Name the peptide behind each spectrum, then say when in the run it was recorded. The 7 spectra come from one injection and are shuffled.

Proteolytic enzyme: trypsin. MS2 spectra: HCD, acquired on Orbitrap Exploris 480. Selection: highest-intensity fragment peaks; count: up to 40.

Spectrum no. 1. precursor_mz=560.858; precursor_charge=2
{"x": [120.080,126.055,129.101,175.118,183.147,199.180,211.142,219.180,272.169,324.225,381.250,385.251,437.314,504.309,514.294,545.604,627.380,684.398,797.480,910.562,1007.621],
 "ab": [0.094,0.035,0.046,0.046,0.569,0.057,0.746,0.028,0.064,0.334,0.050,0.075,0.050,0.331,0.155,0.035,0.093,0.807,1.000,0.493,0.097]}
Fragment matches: 175.118 is y(1)+; 272.169 is y(2)+; 385.251 is y(3)+; 514.294 is y(4)+; 627.380 is y(5)+; 684.398 is y(6)+; 797.480 is y(7)+; 910.562 is y(8)+; 1007.621 is y(9)+; 504.309 is y(9)++; 211.142 is b(2)+; 324.225 is b(3)+; 437.314 is b(4)+; 183.147 is a(2)+
Candidates, best first:
* LPILGIELPR, 0.99
Retention time: 49.5 min

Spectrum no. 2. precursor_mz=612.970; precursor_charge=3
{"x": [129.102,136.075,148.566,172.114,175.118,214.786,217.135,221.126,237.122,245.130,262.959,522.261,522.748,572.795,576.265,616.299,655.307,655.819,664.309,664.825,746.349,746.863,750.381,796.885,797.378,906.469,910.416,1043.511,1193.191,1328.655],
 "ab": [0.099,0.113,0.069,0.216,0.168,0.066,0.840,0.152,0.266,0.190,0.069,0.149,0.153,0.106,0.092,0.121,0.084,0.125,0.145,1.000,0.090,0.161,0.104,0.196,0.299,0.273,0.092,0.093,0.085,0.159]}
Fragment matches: 175.118 is y(1)+; 750.381 is y(6)+; 906.469 is y(8)+; 1043.511 is y(9)+; 522.261 is y(9)++; 572.795 is y(10)++; 616.299 is y(11)++; 1328.655 is y(12)+; 664.825 is y(12)++; 746.349 is y(13)++; 796.885 is y(14)++; 245.130 is b(2)+; 655.819 is y(12)-H2O++; 217.135 is a(2)+; 136.075 is imm Y
Candidates, best first:
* MITYPSTHGVFEEGIR, 0.99
Retention time: 36.6 min

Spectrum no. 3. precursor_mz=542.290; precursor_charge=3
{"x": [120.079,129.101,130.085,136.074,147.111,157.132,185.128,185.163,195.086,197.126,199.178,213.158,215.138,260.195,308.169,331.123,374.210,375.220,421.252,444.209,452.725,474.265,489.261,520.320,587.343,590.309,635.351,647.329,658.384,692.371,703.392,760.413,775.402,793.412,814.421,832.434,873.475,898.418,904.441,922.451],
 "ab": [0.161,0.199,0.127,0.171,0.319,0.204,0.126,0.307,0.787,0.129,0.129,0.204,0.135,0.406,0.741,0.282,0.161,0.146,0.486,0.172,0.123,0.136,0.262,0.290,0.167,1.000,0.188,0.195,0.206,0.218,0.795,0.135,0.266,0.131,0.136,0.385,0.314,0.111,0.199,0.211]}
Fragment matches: 147.111 is y(1)+; 260.195 is y(2)+; 375.220 is y(3)+; 489.261 is y(4)+; 590.309 is y(5)+; 703.392 is y(6)+; 832.434 is y(7)+; 195.086 is b(2)+; 308.169 is b(3)+; 421.252 is b(4)+; 520.320 is b(5)+; 635.351 is b(6)+; 692.371 is b(7)+; 793.412 is b(8)+; 922.451 is b(9)+; 129.101 is y(1)-H2O+; 130.085 is y(1)-NH3+; 814.421 is y(7)-H2O+; 775.402 is b(8)-H2O+; 904.441 is b(9)-H2O+; 452.725 is b(9)-H2O++; 185.163 is internal IV-CO; 197.126 is internal LT-H2O; 213.158 is internal IV; 215.138 is internal LT; 331.123 is internal TND
Candidates, best first:
* GHIIVDGTELTNDLK, 0.99
Retention time: 35.6 min

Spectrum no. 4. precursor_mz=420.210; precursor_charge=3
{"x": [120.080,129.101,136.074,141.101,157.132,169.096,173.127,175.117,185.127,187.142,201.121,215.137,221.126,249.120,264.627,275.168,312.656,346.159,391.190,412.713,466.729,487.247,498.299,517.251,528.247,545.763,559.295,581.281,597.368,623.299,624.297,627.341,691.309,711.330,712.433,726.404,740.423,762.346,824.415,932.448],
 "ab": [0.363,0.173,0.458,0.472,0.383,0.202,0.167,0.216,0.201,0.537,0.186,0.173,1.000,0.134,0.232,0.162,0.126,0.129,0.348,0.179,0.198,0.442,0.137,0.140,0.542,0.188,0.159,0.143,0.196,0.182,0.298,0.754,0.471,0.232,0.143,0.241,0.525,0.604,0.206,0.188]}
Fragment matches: 175.117 is y(1)+; 391.190 is y(3)+; 528.247 is y(4)+; 264.627 is y(4)++; 691.309 is y(5)+; 346.159 is y(5)++; 762.346 is y(6)+; 932.448 is y(8)+; 466.729 is y(8)++; 517.251 is y(9)++; 545.763 is y(10)++; 581.281 is y(11)++; 169.096 is b(2)+; 141.101 is a(2)+; 136.074 is imm Y
Candidates, best first:
* PAGTGLAYHSER, 0.99
Retention time: 26.3 min

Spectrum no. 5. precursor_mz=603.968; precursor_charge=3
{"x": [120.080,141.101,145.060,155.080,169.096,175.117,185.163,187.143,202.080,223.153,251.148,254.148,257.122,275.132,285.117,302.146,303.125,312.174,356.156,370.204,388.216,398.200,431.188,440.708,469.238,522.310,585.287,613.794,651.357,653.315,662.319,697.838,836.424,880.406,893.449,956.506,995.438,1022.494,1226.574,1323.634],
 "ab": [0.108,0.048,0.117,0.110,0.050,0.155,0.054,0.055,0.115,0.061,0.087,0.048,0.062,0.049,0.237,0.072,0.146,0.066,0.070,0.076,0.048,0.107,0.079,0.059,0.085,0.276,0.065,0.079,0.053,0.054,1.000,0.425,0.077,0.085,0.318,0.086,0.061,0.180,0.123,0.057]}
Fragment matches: 175.117 is y(1)+; 312.174 is y(2)+; 522.310 is y(4)+; 651.357 is y(5)+; 836.424 is y(7)+; 893.449 is y(8)+; 1022.494 is y(9)+; 585.287 is y(10)++; 1226.574 is y(11)+; 613.794 is y(11)++; 1323.634 is y(12)+; 662.319 is y(12)++; 697.838 is y(13)++; 145.060 is b(2)+; 202.080 is b(3)+; 303.125 is b(4)+; 653.315 is y(12)-H2O++; 285.117 is b(4)-H2O+; 398.200 is b(5)-H2O+; 469.238 is b(6)-H2O+; 275.132 is a(4)+; 141.101 is internal AP-CO; 155.080 is internal PG; 169.096 is internal AP; 223.153 is internal LH-CO; 251.148 is internal LH; 302.146 is internal PGF; 431.188 is internal PGFE; 120.080 is imm F
Candidates, best first:
* SGGTIAPGFEGGQQ(deam)PLHR, 0.90
* SGGTIAPGFEGGQ(deam)QPLHR, 0.10
The peaks do not settle the modification site.
Retention time: 28.3 min

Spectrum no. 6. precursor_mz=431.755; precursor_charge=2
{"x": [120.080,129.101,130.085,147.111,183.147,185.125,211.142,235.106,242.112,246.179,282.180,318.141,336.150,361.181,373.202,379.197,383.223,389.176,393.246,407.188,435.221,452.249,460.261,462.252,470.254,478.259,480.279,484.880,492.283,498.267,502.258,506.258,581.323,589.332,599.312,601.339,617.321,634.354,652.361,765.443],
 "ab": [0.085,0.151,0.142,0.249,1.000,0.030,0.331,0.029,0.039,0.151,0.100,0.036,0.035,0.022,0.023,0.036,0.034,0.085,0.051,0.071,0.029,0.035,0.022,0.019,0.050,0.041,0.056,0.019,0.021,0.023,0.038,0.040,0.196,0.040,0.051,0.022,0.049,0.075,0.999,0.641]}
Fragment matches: 147.111 is y(1)+; 246.179 is y(2)+; 393.246 is y(3)+; 480.279 is y(4)+; 581.323 is y(5)+; 652.361 is y(6)+; 765.443 is y(7)+; 211.142 is b(2)+; 282.180 is b(3)+; 383.223 is b(4)+; 470.254 is b(5)+; 617.321 is b(6)+; 129.101 is y(1)-H2O+; 130.085 is y(1)-NH3+; 634.354 is y(6)-H2O+; 452.249 is b(5)-H2O+; 599.312 is b(6)-H2O+; 183.147 is a(2)+; 589.332 is a(6)+; 185.125 is internal LA; 235.106 is internal SF; 318.141 is internal TSF-H2O; 336.150 is internal TSF; 373.202 is internal LATS; 407.188 is internal ATSF; 435.221 is internal TSFV; 120.080 is imm F
Candidates, best first:
* PLATSFVK, 0.99
Retention time: 37.0 min

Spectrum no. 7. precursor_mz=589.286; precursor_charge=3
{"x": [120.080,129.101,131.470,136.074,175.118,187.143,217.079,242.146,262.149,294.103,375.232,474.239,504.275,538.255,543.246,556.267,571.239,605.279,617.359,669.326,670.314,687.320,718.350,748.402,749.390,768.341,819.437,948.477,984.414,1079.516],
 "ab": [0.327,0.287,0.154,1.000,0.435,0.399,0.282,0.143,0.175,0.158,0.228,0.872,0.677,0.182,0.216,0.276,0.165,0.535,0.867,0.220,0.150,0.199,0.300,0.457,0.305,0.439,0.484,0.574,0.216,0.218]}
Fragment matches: 175.118 is y(1)+; 262.149 is y(2)+; 375.232 is y(3)+; 504.275 is y(4)+; 617.359 is y(5)+; 748.402 is y(6)+; 819.437 is y(7)+; 948.477 is y(8)+; 1079.516 is y(9)+; 687.320 is b(7)+; 571.239 is b(6)-NH3+; 217.079 is internal SE
Candidates, best first:
* VSESANVMEAMLELSR, 0.99
Retention time: 53.6 min